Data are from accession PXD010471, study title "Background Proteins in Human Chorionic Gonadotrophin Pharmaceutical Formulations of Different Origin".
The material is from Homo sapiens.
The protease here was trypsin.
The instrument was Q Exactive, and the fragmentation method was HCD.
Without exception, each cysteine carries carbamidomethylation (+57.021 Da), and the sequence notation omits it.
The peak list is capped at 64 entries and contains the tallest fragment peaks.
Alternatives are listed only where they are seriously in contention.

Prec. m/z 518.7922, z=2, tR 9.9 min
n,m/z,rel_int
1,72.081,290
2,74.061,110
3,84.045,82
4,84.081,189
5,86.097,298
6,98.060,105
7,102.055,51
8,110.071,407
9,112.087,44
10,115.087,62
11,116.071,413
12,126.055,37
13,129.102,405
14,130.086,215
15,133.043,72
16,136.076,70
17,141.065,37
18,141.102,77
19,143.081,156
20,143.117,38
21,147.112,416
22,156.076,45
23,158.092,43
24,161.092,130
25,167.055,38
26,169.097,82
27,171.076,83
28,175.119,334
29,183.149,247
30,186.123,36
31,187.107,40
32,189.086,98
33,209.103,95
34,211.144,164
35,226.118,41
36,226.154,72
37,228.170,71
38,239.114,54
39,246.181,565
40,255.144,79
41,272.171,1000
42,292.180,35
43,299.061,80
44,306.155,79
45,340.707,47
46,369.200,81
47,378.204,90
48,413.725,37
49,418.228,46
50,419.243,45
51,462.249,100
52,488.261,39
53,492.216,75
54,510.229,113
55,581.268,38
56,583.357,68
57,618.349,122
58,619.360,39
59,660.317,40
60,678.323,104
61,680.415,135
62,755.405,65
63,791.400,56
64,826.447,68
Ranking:
* LPAHTVGDVK (very strong)
Mods: none | Formula: C46H77N13O14 | Monoisotopic mass: 1035.5713 Da | Error: -1.4 ppm | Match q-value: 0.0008 | Species: Homo sapiens | Measured neutral mass: 1035.570 Da | Residues whose order the peaks leave open: T5-V6, G7-D8
Fragment matches: 147.112 [y1+], 246.181 [y2+], 418.228 [y4+], 618.349 [y6+], 755.405 [y7+], 378.204 [y7++], 826.447 [y8+], 413.725 [y8++], 462.249 [y9++], 211.144 [b2+], 419.243 [b4+], 619.360 [b6+], 791.400 [b8+], 129.102 [y1-H2O+], 130.086 [y1-NH3+], 228.170 [y2-H2O+], 369.200 [y7-H2O++], 183.149 [a2+], 306.155 [internal PAH], 72.081 [imm(V)], 74.061 [imm(T)], 84.081 [imm(K-NH3)], 86.097 [imm(L/I)], 110.071 [imm(H)]